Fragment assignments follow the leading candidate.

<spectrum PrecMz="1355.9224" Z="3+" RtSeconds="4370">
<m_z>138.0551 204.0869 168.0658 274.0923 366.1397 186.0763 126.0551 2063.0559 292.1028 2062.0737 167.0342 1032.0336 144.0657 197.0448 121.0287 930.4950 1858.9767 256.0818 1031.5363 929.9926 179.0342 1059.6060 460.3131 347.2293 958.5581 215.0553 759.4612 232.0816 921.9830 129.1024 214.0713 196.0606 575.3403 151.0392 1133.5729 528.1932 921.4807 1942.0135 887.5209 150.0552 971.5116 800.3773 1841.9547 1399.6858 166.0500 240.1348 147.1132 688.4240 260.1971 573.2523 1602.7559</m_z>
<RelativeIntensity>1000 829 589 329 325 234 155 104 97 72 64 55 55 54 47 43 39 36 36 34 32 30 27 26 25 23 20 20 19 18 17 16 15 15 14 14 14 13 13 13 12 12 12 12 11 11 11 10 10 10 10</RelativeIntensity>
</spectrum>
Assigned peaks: y1 147.1132 | y2 260.1971 | y3 347.2293 | y4 460.3131 | y5 575.3403 | y6 688.4240 | y7 759.4612 | y8 887.5209 | y9 958.5581 | y10 1059.6060 | b5 573.2523 | b7 800.3773 | y1-18 129.1024 | oxonium HexNAc fragment 138.0551 | oxonium HexNAc fragment 144.0657 | oxonium HexNAc-2H2O 168.0658 | oxonium HexNAc-H2O 186.0763 | oxonium HexNAc 204.0869 | oxonium NeuAc-H2O 274.0923 | oxonium NeuAc 292.1028 | oxonium HexHexNAc 366.1397 | oxonium Hex2HexNAc 528.1932 | Y0^2+ 929.9926 | Y1^2+ 1031.5363 | Y0 1858.9767 | Y1 2062.0737 | Y0^2+ 13C 930.4950 | Y1^2+ 13C 1032.0336
Best candidate: GEEKEN(+2204.77)LTAQALDLSLK with an M+2 precursor
Certainty: probable
Alternatives: n/a
Modifications: an N-glycan of composition HexNAc4Hex5NeuAc2 on N6; Molecular formula: C163H271N27O91; Calculated monoisotopic mass: 4062.7408 Da; Matched intensity: 85%; Backbone bonds with an ion: 11 of 16; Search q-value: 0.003; Observed mass: 4064.745 Da (M+2 peak)

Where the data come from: Enzymatic digestion was performed using trypsin. The instrument was Q Exactive, and the fragmentation method was HCD.